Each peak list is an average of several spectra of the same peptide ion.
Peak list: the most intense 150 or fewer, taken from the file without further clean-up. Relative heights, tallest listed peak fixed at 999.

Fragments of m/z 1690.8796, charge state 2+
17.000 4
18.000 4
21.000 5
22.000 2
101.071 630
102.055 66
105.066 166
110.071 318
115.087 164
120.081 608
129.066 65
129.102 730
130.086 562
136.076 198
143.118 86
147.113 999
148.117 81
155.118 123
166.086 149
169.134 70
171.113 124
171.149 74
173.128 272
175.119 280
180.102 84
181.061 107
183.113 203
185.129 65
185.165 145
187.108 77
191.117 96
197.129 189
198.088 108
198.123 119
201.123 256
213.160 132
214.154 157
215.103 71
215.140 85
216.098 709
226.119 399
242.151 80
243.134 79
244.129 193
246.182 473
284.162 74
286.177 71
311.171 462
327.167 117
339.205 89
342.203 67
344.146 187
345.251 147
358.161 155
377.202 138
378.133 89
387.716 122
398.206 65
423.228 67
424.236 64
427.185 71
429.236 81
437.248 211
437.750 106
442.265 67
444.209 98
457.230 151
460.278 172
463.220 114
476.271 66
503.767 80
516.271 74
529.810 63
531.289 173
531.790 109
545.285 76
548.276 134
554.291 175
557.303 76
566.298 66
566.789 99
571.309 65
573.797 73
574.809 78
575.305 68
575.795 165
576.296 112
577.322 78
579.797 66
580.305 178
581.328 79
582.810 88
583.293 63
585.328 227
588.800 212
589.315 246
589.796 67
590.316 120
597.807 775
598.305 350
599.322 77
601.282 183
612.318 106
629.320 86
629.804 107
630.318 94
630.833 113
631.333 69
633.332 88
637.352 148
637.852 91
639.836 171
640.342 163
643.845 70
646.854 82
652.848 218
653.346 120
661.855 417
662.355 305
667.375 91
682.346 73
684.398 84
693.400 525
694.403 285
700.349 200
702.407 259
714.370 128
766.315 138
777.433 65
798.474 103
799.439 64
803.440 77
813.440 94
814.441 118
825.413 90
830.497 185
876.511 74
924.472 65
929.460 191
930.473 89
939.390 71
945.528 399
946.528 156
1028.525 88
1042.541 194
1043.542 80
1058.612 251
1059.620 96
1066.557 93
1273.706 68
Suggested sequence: SHIWLLVNDDQRLEQM(ox)ISQIDKLEDVVK
Assignment confidence: 0.90
Elemental formula: C148H242N40O48S
Matched intensity: 29%
From protein: Acetolactate synthase isozyme 1 small subunit (ilvN, P0ADF8)
Position in protein: 50-77
Assigned peaks: 147.113 [y1], 246.182 [y2], 345.251 [y3], 460.278 [y4], 589.315 [y5], 702.407 [y6], 830.497 [y7], 945.528 [y8], 1058.612 [y9], 1273.706 [y11], 637.352 [b5], 924.472 [b15++], 129.102 [y1-H2O], 130.086 [y1-NH3], 442.265 [y4-H2O], 571.309 [y5-H2O], 684.398 [y6-H2O], 344.146 [int(EDV)], 358.161 [int(LED)], 444.209 [int(SQID)], 457.230 [int(LEDV)], 101.071 [imm Q], 102.055 [imm E], 110.071 [imm H], 148.117 [y1 13C], 590.316 [y5 13C], 946.528 [y8 13C], 1059.620 [y9 13C]

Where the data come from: Source organism: Escherichia coli. Fragmentation | HCD.